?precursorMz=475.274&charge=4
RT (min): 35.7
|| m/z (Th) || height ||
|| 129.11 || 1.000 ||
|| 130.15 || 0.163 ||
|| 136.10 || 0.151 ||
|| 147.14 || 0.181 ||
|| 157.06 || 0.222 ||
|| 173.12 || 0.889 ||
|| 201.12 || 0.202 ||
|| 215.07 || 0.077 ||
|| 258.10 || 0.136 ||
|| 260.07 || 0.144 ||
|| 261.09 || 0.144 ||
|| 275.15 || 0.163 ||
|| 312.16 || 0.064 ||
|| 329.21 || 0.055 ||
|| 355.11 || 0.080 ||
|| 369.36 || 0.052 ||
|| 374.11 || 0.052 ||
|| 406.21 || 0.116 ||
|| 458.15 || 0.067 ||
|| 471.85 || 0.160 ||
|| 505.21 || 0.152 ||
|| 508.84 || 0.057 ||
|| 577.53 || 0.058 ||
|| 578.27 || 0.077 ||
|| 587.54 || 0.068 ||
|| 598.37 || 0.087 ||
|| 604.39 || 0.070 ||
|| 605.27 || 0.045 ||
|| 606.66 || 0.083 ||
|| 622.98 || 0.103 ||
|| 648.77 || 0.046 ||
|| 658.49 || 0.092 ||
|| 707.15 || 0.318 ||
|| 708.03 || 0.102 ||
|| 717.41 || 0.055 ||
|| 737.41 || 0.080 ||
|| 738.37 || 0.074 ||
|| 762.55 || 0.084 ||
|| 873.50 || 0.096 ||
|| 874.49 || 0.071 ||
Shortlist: {"TVGVEPAADGKGVIVVMKK": "very high"}
Modified residues: none; Chemical formula: C84H148N22O25S; Calculated monoisotopic mass: 1897.0707 Da; Explained intensity: 68%; Cleavages seen: 13 of 18
What each peak is:
147.14,y1
275.15,y2
406.21,y3
505.21,y4
604.39,y5
717.41,y6
873.50,y8
587.54,y11^2
622.98,y12^2
658.49,y13^2
707.15,y14^2
471.85,y14^3
201.12,b2
258.10,b3
129.11,y1-18
578.27,y11-18^2
762.55,y15-18^2
173.12,a2
329.21,a4

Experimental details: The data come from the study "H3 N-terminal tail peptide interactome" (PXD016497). This sample is of Xenopus laevis origin. Recorded for this sample: material: egg extract; extract: biotinylated H3.3 N-terminal tail peptide pull-down, streptavidin beads. Digest: trypsin. Instrument used: Orbitrap Fusion. Fragmentation used: HCD. Expect fragment mass errors of up to 0.5 m/z.